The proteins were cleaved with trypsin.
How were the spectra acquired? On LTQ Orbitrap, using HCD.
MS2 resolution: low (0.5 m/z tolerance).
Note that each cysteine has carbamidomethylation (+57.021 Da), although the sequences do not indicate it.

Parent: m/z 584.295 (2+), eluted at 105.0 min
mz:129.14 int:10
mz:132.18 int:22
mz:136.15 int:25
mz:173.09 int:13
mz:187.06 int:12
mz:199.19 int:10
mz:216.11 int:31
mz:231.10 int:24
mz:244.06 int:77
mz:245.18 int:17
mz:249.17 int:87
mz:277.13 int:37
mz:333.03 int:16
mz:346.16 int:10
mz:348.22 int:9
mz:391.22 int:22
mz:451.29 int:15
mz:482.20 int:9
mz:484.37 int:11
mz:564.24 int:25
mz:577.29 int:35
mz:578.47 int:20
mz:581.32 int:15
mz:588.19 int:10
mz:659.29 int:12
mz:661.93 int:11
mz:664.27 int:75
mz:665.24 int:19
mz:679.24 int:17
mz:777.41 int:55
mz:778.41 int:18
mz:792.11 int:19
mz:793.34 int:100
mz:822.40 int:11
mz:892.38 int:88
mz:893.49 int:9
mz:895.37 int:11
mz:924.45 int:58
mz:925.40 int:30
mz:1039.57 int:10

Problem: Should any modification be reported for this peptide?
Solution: Modifications to report: none.

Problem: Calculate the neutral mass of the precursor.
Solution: The m/z less the proton mass (1.00728), all multiplied by 2, is 1166.575 Da.

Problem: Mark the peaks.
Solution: y1-H2O (129.14), a2 (216.11), b2 (244.06), y3 or y6(2+) (333.03), b3 (391.22), y5 (577.29), y6 (664.27), y6+i (665.24), y7 (777.41), y7+i (778.41), b8 (892.38), b8+i (893.49), y8 (924.45), y8+i (925.40)

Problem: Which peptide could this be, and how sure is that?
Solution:
- GWFISPFGEK: 99%